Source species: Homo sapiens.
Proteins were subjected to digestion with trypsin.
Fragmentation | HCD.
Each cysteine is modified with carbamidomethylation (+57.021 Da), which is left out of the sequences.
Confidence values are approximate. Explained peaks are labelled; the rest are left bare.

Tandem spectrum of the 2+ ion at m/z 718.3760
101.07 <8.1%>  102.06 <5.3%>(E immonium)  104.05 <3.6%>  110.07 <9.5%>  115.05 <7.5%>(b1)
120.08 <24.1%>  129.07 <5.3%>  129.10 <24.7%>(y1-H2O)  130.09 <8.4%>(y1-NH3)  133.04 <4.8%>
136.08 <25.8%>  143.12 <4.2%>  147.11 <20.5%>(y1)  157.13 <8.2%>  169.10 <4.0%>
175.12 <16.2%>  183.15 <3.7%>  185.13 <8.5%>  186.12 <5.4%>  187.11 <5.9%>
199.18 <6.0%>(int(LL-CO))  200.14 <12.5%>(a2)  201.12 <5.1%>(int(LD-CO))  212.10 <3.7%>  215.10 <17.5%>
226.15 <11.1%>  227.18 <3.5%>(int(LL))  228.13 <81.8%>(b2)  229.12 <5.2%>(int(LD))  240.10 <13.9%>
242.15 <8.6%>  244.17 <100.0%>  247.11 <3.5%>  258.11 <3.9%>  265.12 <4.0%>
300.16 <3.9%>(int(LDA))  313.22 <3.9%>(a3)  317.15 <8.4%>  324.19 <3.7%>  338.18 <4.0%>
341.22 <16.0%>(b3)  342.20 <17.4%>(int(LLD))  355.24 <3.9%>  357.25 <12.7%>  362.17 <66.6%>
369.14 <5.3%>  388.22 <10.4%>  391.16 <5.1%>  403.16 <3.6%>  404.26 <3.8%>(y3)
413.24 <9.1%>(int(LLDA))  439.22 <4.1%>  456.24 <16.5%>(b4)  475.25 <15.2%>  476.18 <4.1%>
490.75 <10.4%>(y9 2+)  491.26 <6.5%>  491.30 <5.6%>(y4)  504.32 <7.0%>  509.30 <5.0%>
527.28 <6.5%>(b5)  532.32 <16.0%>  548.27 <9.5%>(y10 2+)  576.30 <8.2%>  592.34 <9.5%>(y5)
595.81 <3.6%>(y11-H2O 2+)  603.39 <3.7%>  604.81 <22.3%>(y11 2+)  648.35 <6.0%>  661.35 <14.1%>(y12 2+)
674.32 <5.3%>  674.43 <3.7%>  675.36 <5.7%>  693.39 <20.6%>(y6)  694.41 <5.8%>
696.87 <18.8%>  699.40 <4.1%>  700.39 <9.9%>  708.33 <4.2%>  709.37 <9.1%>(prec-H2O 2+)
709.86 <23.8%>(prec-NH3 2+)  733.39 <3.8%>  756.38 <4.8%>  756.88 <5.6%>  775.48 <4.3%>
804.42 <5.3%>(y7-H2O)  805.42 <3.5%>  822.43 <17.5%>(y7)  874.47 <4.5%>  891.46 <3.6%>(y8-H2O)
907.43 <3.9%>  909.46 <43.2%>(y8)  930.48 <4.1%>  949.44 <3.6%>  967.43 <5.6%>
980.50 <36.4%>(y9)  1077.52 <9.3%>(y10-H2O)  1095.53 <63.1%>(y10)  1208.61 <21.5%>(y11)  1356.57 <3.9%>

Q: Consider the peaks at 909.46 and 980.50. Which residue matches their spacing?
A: It works out to 71.04, which fits alanine (A) (residue mass 71.04).

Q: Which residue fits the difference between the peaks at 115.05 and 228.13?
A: That is a gap of 113.08, so it matches leucine or isoleucine (L/I) (residue mass 113.08).

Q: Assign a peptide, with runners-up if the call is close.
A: [+43.0058]-ALLDASETTSTRK (secure, 99%)

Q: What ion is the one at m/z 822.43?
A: m/z: 822.43 | Ion: y7 | Description: the last 7 residues (ETTSTRK), charge 1+